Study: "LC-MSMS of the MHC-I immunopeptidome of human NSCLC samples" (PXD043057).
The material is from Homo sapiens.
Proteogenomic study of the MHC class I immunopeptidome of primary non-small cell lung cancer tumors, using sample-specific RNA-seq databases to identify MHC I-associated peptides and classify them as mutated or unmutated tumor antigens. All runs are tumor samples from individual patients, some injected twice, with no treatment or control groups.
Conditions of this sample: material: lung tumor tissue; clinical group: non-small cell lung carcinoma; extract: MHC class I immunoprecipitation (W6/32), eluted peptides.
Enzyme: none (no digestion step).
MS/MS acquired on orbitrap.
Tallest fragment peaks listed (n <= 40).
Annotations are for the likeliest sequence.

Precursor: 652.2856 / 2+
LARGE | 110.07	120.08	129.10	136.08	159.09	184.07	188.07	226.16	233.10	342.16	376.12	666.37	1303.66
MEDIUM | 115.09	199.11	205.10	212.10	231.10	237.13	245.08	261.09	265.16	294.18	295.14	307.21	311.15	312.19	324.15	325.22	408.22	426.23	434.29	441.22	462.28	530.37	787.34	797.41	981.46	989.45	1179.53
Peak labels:
y1 +W 205.10
y2 +H 342.16
y3 +V 441.22
y5 +PK 666.37
y6 +M 797.41
b2 +ME 261.09
b3 +D 376.12
y2-H2O 324.15
a2 233.10
PKV internal 325.22
PKVH internal 462.28
immonium H 110.07
immonium W 159.09
Possible peptides:
1) MEDMMPKVHW | near certain, 99%
Modifications: none
Formula: C57H86N14O15S3
Monoisotopic mass: 1302.5559 Da
Bond coverage: 7 of 9
Precursor neutral mass: 1302.557 Da
Order taken from the database: M1-E2, P6-K7